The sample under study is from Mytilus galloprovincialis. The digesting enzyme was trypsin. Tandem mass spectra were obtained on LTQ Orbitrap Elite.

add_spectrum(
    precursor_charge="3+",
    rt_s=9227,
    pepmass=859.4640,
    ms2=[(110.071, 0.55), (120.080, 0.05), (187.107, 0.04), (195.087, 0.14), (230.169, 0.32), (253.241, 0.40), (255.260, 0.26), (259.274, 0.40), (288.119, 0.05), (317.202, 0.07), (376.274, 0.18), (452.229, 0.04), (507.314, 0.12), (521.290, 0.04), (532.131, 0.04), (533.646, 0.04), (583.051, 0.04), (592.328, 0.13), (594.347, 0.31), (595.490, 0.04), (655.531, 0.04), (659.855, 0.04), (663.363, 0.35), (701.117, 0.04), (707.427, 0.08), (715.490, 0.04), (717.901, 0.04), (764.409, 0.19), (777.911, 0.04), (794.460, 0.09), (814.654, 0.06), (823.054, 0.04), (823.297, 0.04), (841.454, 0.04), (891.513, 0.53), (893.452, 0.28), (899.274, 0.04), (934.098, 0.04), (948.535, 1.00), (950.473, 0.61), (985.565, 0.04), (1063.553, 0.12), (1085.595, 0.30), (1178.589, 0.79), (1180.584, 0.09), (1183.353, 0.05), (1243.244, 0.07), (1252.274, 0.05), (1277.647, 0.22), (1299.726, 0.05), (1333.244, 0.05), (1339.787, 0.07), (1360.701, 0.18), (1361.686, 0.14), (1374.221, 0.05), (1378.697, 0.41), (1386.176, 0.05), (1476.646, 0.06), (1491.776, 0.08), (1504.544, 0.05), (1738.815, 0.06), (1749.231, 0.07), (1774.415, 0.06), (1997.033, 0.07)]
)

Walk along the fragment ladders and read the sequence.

The precursor, m/z 859.4640 with charge state 3+, has neutral mass 2575.370 Da.

y series, C-terminal residue first, counted from water plus a proton (19.018):
y1 376.274: +357.256 = K(+229.16)
y2 507.314: +131.040 = M
y3 594.347: +87.033 = S
y4 707.427: +113.080 = L/I
y5 794.460: +87.033 = S
y6 891.513: +97.053 = P
y7 948.535: +57.022 = G
y8 1085.595: +137.060 = H
y10 1299.726: +214.131 = maybe L/I + T; order not shown
Subtracting the last y ion from MH+: 1276.65 = residues not identified by this step

Start at 1.007 (a proton) and follow the b series from the N-terminus:
b1 317.202: +316.195 = S with the terminal +229.16
b3 521.290: +204.088 = maybe F + G; order not shown
b4 592.328: +71.038 = A
b5 663.363: +71.035 = A
b6 764.409: +101.046 = T
b7 893.452: +129.043 = E
b8 950.473: +57.021 = G
b9 1063.553: +113.080 = L/I
b10 1178.589: +115.036 = D
b11 1277.647: +99.058 = V
b12 1378.697: +101.050 = T
b13 1491.776: +113.079 = L/I

Together the steps give (+229.16)-S[204.088 Da]AATEGLDVTLHGPSLSMK(+229.16), with each open stretch written as its mass. L stands for leucine or isoleucine, which have the same mass.

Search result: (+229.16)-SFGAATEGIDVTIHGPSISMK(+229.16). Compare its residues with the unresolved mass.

204.088 = FG (calculated 204.090)
The peptide's calculated mass is 2575.372 Da.

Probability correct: 99%
Peaks accounted for: y7 at 948.535, b10 at 1178.589, b8 at 950.473, Imm-H at 110.071, y6 at 891.513, b12 at 1378.697, b5 at 663.363, whole tag at 230.169, y3 at 594.347, y8 at 1085.595, b7 at 893.452, b11 at 1277.647, b6 at 764.409, b12-H2O at 1360.701, y1 at 376.274, internal-HG at 195.087, b4 at 592.328, b9 at 1063.553, y2 at 507.314, y5 at 794.460, y4 at 707.427, b13 at 1491.776, b1 at 317.202, y10 at 1299.726, Imm-F at 120.080, internal-TEG at 288.119, b3 at 521.290